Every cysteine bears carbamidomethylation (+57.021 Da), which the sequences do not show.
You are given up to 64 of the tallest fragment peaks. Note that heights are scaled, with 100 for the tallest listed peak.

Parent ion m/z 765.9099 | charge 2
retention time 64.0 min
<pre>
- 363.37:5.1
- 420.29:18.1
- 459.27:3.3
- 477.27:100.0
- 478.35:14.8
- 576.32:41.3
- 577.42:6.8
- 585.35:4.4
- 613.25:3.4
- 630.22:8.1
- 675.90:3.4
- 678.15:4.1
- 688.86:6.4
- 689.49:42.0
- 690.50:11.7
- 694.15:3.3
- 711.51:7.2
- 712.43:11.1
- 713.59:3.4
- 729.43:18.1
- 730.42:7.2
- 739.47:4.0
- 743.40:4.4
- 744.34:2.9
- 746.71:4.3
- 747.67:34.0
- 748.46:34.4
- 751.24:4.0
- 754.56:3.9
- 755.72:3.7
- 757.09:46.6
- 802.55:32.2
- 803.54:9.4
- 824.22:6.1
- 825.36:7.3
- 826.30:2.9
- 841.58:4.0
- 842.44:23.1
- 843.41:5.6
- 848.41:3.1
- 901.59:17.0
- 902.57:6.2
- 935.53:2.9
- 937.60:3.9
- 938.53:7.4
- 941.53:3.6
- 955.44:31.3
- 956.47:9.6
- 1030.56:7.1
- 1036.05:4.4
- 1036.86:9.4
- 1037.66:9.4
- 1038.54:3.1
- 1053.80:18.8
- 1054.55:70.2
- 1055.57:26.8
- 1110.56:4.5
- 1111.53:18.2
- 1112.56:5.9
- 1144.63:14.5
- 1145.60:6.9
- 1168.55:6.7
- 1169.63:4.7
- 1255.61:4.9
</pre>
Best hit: ASDINEVILVGGSTR (0.99)
Modifications: none
Chemical formula: C64H111N19O24
Calculated monoisotopic mass: 1529.8049 Da
Explained intensity: 78%
Cleavages seen: 10 of 14
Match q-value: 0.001
Source protein: Chaperone protein DnaK (dnaK, P0C922)
Organism: Borreliella burgdorferi
Observed mass: 1529.805 Da
Order not shown by the fragments: A1-I4, T14-R15
Peak assignments:
mz,ion
363.37,y3
420.29,y4
459.27,y5-H2O
477.27,y5
478.35,y5 M+1
576.32,y6
577.42,y6 M+1
613.25,b6-NH3
630.22,b6
689.49,y7
690.50,y7 M+1
712.43,b7-NH3
713.59,b7-NH3 M+1
729.43,b7
757.09,parent-H2O^2
802.55,y8
803.54,y8 M+1
825.36,b8-NH3
826.30,b8-NH3 M+1
842.44,b8
843.41,b8 M+1
901.59,y9
902.57,y9 M+1
937.60,b9-H2O
938.53,b9-NH3
955.44,b9
956.47,b9 M+1
1030.56,y10
1037.66,b10-NH3
1038.54,b10-NH3 M+1
1054.55,b10
1055.57,b10 M+1
1111.53,b11
1112.56,b11 M+1
1144.63,y11
1145.60,y11 M+1
1168.55,b12
1169.63,b12 M+1
1255.61,b13

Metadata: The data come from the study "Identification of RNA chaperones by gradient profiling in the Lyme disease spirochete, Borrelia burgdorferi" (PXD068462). The sample was sourced from Borreliella burgdorferi. The sample: run type: fraction series; strain: B31-5A4; material: cell lysate; medium: BSK-II medium; extract: glycerol gradient 10-40% fraction; fraction: fraction 7. Digestion: trypsin. MS/MS on LTQ Orbitrap Velos, fragmentation by CID. Fragments were measured at unit resolution, so match them within 0.5 m/z.